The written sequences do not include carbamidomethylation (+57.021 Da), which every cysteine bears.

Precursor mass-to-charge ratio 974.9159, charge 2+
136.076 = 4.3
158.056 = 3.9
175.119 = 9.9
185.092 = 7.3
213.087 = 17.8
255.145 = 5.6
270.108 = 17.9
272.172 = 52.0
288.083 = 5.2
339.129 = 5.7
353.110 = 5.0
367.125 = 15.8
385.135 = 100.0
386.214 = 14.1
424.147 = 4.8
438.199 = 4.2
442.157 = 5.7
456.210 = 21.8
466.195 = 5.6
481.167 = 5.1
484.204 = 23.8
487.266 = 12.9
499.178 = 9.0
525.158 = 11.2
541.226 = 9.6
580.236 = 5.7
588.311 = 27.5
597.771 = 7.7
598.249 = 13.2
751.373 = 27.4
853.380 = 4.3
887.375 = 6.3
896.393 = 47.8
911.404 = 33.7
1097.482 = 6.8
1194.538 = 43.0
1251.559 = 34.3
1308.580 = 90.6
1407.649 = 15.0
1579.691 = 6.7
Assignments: y1 175.119, y2 272.172, y3 386.214, y4 487.266, y5 588.311, y6 751.373, y7 911.404, y8 1097.482, y9 1194.538, y9^2 597.771, y10 1251.559, y11 1308.580, y12 1407.649, y14 1579.691, y16^2 896.393, b1 158.056, y2-NH3 255.145, b3-NH3 353.110, b5-NH3 525.158, PD-CO internal 185.092, PD internal 213.087, PDG internal 270.108, DGD internal 288.083, PDGD internal 385.135, PDGDV internal 484.204, PDGDVG internal 541.226, immonium Y 136.076
Best candidate: [+43.0058]-NPDGDVGGPWCYTTNPR
Reliability: medium

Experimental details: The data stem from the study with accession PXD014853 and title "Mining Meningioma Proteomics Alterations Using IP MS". Derived from Homo sapiens. Conditions of this sample: material: brain tumor tissue lysate; treatment: immunoprecipitation with anti-ANXA2 antibody; extract: ANXA2 immunoprecipitate, SDS-PAGE separated. The proteins underwent trypsin digestion. Tandem mass spectra were obtained on Q Exactive by means of HCD fragmentation.